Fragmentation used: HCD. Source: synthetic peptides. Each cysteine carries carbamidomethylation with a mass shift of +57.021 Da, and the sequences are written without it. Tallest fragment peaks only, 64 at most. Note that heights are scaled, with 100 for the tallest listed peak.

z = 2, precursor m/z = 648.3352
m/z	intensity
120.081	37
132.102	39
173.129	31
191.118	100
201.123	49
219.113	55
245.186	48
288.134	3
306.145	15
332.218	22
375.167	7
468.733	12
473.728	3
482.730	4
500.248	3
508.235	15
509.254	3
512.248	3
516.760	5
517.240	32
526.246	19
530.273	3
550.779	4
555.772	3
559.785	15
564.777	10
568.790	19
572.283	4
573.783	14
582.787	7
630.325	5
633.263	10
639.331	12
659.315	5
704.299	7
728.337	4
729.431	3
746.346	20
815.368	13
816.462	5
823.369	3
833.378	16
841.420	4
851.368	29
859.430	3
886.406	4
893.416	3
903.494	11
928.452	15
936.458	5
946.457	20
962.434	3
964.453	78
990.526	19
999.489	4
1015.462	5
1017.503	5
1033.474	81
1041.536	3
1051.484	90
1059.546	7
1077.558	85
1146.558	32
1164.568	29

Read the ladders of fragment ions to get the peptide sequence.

Neutral mass 1294.656 Da (precursor m/z 648.3352, 2+).

From the C-terminus, the y series, with water plus one proton (19.018) as its origin:
y1 132.102: +113.084 = L/I
y2 245.186: +113.084 = L/I
y3 332.218: +87.032 = S
y(n) 729.431: +397.213 = a gap that this step does not resolve
y(n) 816.462: +87.031 = S
y(n) 903.494: +87.032 = S
y(n) 990.526: +87.032 = S
y(n) 1077.558: +87.032 = S
From the last y ion to the whole peptide (MH+): 218.11 = a gap that may be A + F (this step gives no order)

b series, read from the N-terminus, starting from a proton (1.007):
b2 219.113: +218.106 = a gap that may be A + F (this step gives no order)
b3 306.145: +87.032 = S
b(n) 704.299: +398.154 = a gap that this step does not resolve
b(n) 851.368: +147.069 = F
b(n) 964.453: +113.085 = L/I
b(n) 1051.484: +87.031 = S
b(n) 1164.568: +113.084 = L/I
What is left from the last b ion to MH+ less water: 113.08 = L/I

From b 704.299, y 729.431 and the neutral mass: 137.06 = H

These steps get as far as [218.106]SSSSHFLSLL, leaving the gaps open. Any L could be I.

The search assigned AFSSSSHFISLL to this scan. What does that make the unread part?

Gap 218.106 -> AF (218.106)
Whole peptide: calculated 1294.656 Da, measured 1294.656.

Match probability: 99%
Assignments: y1 +L 132.102, y2 +L 245.186, y3 +S 332.218, y6 +HFI 729.431, y7 +S 816.462, y8 +S 903.494, y9 +S 990.526, y10 +S 1077.558, b2 +AF 219.113, b3 +S 306.145, b7 704.299, b8 +F 851.368, b9 +I 964.453, b9(2+) 482.730, b10 +S 1051.484, b10(2+) 526.246, b11 +L 1164.568, b11(2+) 582.787, y10-18 1059.546, y10-18(2+) 530.273, b3-18 288.134, b4-18 375.167, b9-18(2+) 473.728, b10-18 1033.474, b10-18(2+) 517.240, b11-18 1146.558, b11-18(2+) 573.783, a2 191.118, a8 823.369, a9 936.458, parent-18(2+) 639.331, int IS-28 173.129, int IS 201.123, Imm-F 120.081